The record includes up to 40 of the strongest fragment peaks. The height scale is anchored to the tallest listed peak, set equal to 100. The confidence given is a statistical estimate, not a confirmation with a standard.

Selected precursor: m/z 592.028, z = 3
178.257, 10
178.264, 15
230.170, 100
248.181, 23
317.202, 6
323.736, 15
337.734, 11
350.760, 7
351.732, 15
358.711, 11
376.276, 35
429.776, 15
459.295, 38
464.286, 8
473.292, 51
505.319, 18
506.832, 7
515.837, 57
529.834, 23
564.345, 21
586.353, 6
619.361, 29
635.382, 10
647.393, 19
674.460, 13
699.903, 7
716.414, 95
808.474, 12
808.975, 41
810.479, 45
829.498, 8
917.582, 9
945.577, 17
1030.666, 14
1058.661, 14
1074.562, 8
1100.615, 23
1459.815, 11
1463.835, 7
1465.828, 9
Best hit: [TMT6plex]-SK[TMT6plex]PSSLPNEK[TMT6plex], 99%
Mods: a TMT 6/10/11-plex tag on the N-terminus, a TMT 6/10/11-plex tag on K2 and a TMT 6/10/11-plex tag on K10 | Calculated monoisotopic mass: 1773.0605 Da | Intensity explained: 59% | Protein match: F-BAR domain only protein 2 (Fcho2, A0A8C2M2G0) | Protein positions: 410-419 | Observed mass: 1773.062 Da | Order taken from the database: P3-S4
Annotation: 230.170 (whole tag); 317.202 (b1); 337.734 (b2 2+); 358.711 (y4 2+); 376.276 (y1); 429.776 (b4 2+); 464.286 (b5-H2O 2+); 473.292 (b5 2+); 505.319 (y2); 529.834 (b6 2+); 586.353 (precursor-NH3 3+); 619.361 (y3); 635.382 (b8 2+); 674.460 (b2); 699.903 (b9 2+); 716.414 (y4); 829.498 (y5); 917.582 (a5); 945.577 (b5); 1030.666 (a6); 1058.661 (b6); 1100.615 (y8)

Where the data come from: Species sampled: Cricetulus griseus. Experimental condition: tmt channels: CHO-K1-IgG cells, CHL-YN-IgG cells, lung tissue (triplicates); fraction: 12. Enzymatic digestion was performed using trypsin. For these measurements the instrument was Orbitrap Fusion Lumos and fragmentation was done by HCD.